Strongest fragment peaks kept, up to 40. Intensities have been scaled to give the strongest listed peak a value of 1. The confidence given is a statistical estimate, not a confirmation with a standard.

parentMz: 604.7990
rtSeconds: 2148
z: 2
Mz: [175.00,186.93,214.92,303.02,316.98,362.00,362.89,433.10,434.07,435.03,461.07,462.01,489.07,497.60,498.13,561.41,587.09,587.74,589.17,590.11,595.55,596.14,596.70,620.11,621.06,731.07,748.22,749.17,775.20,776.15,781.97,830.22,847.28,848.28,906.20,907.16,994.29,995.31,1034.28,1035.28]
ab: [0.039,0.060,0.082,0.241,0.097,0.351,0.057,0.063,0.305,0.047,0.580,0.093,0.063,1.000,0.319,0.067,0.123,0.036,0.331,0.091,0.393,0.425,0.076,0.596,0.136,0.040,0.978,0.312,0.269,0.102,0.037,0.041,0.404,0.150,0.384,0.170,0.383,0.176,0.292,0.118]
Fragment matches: y1 175.00, a2 186.93, b2 214.92, y2 303.02, b3 362.00, b3 M+1 362.89, a4 433.10, y3 434.07, y3 M+1 435.03, b4 461.07, b4 M+1 462.01, y7^2 497.60, b5 589.17, b5 M+1 590.11, p-H2O^2 595.55, y4 620.11, y4 M+1 621.06, y5-NH3 731.07, y5 748.22, y5 M+1 749.17, b6 775.20, b6 M+1 776.15, y6-NH3 830.22, y6 847.28, y6 M+1 848.28, b7 906.20, b7 M+1 907.16, y7 994.29, y7 M+1 995.31, b8 1034.28, b8 M+1 1035.28
Putative peptide: DVFVQWMQR
Conf.: 99%
Calculated monoisotopic mass: 1207.5808 Da; Intensity explained: 87%; Backbone bonds with an ion: 7 of 8; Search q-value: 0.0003; Termini: one end was not made by the enzyme

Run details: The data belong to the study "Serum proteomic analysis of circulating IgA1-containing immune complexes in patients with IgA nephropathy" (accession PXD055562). Sample species: Homo sapiens. The proteins were cleaved with trypsin. MS instrument: LTQ Orbitrap Velos. Fragment tolerance: 0.5 m/z.